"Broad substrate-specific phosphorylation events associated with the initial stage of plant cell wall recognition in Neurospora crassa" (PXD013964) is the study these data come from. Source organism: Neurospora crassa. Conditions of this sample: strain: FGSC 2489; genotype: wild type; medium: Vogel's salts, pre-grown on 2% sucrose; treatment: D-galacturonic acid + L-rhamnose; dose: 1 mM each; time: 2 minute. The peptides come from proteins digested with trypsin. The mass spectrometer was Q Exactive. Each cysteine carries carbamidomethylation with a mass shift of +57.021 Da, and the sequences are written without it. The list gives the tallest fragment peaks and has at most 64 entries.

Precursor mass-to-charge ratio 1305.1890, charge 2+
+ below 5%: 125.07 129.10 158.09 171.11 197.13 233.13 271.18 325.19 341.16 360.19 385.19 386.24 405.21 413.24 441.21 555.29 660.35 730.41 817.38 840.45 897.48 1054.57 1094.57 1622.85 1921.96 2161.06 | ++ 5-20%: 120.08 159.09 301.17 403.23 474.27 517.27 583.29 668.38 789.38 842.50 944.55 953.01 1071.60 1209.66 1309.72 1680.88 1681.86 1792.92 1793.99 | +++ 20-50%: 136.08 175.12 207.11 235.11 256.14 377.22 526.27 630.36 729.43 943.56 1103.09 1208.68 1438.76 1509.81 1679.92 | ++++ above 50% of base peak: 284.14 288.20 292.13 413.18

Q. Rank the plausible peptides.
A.
#1 YAGLPWELGLAETHQTLVLNDLR (firm, 99%)

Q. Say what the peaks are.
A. 175.12 y1; 288.20 y2; 403.23 y3; 517.27 y4; 630.36 y5; 729.43 y6; 842.50 y7; 943.56 y8; 1071.60 y9; 1208.68 y10; 1309.72 y11; 1438.76 y12; 1509.81 y13; 1679.92 y15; 840.45 y15^2; 1054.57 y18^2; 1103.09 y19^2; 235.11 b2; 292.13 b3; 405.21 b4; 817.38 b7; 158.09 y1-17; 271.18 y2-17; 953.01 y17-17^2; 1094.57 y19-17^2; 207.11 a2; 377.22 a4; 171.11 int GL; 256.14 int PW-28; 284.14 int PW; 413.18 int PWE; 413.24 int ELGL; 526.27 int LPWE; 583.29 int PWELG; 136.08 imm. Y; 159.09 imm. W

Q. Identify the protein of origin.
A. Glutamate synthase [NADH] (en(am)-2, V5IN94), residues 1124 to 1146.

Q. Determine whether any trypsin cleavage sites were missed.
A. Zero missed sites.